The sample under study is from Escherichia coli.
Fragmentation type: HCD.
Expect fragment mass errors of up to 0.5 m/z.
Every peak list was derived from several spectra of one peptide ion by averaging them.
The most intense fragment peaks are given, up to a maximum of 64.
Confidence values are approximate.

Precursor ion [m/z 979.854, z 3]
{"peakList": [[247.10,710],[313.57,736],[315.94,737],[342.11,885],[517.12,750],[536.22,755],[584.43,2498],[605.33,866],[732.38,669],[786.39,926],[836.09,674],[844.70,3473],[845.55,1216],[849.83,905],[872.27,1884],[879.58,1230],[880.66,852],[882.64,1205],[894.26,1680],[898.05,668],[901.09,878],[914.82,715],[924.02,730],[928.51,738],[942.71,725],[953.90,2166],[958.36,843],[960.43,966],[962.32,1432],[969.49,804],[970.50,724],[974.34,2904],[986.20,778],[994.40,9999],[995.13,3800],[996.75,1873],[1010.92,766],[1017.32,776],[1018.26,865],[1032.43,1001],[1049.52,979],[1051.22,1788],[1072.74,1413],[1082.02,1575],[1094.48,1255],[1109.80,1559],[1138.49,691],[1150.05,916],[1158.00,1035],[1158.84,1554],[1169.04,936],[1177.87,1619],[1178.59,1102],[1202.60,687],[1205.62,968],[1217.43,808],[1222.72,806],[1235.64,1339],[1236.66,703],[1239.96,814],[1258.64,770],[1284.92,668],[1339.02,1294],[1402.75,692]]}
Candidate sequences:
* EEFEAGIKQPFSNTHLINGIQPNLLK, probable
Elemental formula: C133H209N35O40
Explained intensity: 27%
Protein: NADH-quinone oxidoreductase subunit F (nuoF, P31979)
Protein positions: 417-442
Protein's organism: Escherichia coli
Order not shown by the fragments: E1-F3, A5-G6, K8-Q9, P10-H15, G19-Q21, P22-K26
Labelled peaks: 844.70 y23^3 | 584.43 y5 | 953.90 y17^2 | 996.75 y9 | 1177.87 b21^2 | 1082.02 y19^2 | 1109.80 y10 | 1072.74 y19-H2O^2 | 882.64 y8 | 1032.43 b9 | 1217.43 b22-H2O^2 | 1222.72 y11 | 1258.64 b11-H2O | 1138.49 y20^2 | 1202.60 y22^2